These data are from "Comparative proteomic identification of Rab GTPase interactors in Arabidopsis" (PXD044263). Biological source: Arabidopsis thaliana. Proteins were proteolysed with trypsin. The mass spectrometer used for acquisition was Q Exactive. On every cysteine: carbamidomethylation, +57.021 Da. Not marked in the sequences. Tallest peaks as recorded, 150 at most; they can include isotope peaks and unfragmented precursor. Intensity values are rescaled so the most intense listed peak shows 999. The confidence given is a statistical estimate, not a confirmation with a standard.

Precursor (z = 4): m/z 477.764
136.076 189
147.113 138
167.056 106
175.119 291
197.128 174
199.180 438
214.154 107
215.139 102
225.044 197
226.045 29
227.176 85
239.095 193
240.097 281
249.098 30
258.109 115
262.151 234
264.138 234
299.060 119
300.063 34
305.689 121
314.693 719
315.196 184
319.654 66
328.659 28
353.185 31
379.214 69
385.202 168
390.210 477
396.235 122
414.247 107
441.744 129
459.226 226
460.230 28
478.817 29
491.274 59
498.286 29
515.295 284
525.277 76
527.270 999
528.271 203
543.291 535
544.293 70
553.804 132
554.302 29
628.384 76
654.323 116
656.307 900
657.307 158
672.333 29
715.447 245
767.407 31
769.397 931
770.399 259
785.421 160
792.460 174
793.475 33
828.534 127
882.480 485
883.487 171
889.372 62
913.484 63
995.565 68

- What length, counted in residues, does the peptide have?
  15 residues long.

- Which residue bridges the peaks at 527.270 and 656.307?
  Difference 129.037, in line with glutamate (E) (residue mass 129.043).

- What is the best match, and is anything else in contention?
  1. RKEELEQLLLEHQSR	near certain

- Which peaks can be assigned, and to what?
  - y1, 175.119
- int LL-CO, 199.180
- int LL, 227.176
- int EQ-H2O, 240.097
- int EQ, 258.109
- y2, 262.151
- y4++, 264.138
- y5-H2O++, 319.654
- y5++, 328.659
- y6++, 385.202
- y3, 390.210
- b3-H2O, 396.235
- b3, 414.247
- y7++, 441.744
- y8++, 498.286
- a4, 515.295
- b4-H2O, 525.277
- y4, 527.270
- y4 iso1, 528.271
- b4, 543.291
- b4 iso1, 544.293
- y9-NH3++, 553.804
- y9-NH3++ iso1, 554.302
- y5, 656.307
- y5 iso1, 657.307
- b6-H2O, 767.407
- y6, 769.397
- y6 iso1, 770.399
- b6, 785.421
- y7, 882.480
- y7 iso1, 883.487
- y8, 995.565